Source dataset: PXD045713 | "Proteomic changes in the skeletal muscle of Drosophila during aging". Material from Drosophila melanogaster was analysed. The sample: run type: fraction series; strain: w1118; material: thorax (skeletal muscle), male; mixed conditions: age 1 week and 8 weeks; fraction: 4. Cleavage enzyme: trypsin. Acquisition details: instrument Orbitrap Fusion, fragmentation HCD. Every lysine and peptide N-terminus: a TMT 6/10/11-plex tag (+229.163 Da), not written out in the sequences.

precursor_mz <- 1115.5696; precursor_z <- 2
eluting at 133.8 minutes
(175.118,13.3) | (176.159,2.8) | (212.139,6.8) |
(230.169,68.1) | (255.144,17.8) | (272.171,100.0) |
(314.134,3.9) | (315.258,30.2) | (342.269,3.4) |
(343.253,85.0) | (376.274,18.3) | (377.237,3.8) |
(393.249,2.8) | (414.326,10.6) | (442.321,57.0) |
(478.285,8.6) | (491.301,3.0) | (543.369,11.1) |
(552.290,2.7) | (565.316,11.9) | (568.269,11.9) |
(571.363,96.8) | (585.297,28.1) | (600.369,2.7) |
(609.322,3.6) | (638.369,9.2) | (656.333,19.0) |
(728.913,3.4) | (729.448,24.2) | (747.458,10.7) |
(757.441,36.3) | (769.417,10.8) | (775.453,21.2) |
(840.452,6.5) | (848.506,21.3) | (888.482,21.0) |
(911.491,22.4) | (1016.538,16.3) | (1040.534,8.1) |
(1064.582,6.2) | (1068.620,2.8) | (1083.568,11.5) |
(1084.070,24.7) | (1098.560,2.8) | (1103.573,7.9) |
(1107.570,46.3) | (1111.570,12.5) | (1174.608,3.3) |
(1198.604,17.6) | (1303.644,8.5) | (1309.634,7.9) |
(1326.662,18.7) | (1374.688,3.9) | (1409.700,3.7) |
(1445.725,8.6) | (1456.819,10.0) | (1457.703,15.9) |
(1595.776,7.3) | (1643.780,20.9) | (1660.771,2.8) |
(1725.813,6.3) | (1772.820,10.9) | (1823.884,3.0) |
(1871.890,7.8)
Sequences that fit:
- LVEWM[Oxidation]QSAEAALAPSEPR (confidence 0.99)
PTMs: oxidation on M5; Chemical formula: C95[13C]4H157N24[15N]O31S; Monoisotopic mass: 2229.1303 Da; Mass error: -2.5 ppm; Cleavages seen: 15 of 17; Protein match: Short stop, isoform H (shot, A1Z9J3); Location: 6891-6908; Taxon: Drosophila melanogaster; Measured neutral mass: 2229.125 Da
Annotation: 272.171 [y2] | 571.363 [b3] | 343.253 [b1] | 230.169 [whole tag] | 442.321 [b2] | 757.441 [b4] | 315.258 [a1] | 585.297 [y5] | 1084.070 [parent-CH4SO²⁺+i] | 729.448 [a4] | 911.491 [y9] | 656.333 [y6] | 1326.662 [y13] | 255.144 [y2-NH3] | 1198.604 [y12] | 175.118 [y1] | 1111.570 [y11] | 568.269 [y5-NH3] | 1083.568 [parent-CH4SO²⁺] | 543.369 [a3] | 769.417 [y7] | 414.326 [a2] | 1040.534 [y10] | 1309.634 [y13-NH3] | 1595.776 [y15-CH4SO] | 840.452 [y8] | 314.134 [internal-PSE] | 1409.700 [y14-CH4SO] | 1823.884 [y17-CH4SO]
Probably co-isolated: FTSPLPPVVSEPIFDK (2+), giving 376.274 [y1] | 478.285 [b2] | 491.301 [y2] | 565.316 [b3] | 638.369 [y3] | 775.453 [b5] | 848.506 [y5] | 1064.582 [y7] | 1068.620 [b8] | 1456.819 [y11]